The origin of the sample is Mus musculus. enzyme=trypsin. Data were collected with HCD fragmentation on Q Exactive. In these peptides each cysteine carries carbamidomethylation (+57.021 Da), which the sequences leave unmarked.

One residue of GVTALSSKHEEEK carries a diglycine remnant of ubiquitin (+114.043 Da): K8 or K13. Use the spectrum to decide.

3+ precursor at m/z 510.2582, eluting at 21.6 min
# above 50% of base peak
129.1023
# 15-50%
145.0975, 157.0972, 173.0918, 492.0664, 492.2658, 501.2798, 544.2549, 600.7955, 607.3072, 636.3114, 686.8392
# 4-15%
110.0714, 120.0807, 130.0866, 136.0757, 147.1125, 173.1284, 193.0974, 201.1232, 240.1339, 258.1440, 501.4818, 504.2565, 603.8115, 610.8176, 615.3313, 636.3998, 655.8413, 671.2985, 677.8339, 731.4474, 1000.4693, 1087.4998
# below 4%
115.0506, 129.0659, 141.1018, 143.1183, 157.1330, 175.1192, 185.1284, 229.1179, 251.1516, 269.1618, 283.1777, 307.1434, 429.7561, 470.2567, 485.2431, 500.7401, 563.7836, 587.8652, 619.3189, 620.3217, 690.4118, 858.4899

The modified residue is K8: GVTALSSK[GG]HEEEK. The ions y1 at 147.1125 and y5 at 671.2985 fit K8 and not K13.

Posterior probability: 99%
Fragment matches: 129.1023 is a2; 686.8392 is y11++; 600.7955 is y9++; 544.2549 is y8++; 157.0972 is b2; 636.3114 is y10++; 173.0918 is int(TA); 145.0975 is int(TA-CO); 173.1284 is int(VT-CO); 671.2985 is y5; 258.1440 is b3; 1087.4998 is y8; 147.1125 is y1; 130.0866 is y1-NH3; 240.1339 is b3-H2O; 201.1232 is int(VT); 110.0714 is immonium H; 677.8339 is y11-H2O++; 504.2565 is parent-H2O+++; 1000.4693 is y7; 500.7401 is y7++; 157.1330 is int(AL-CO); 185.1284 is int(AL)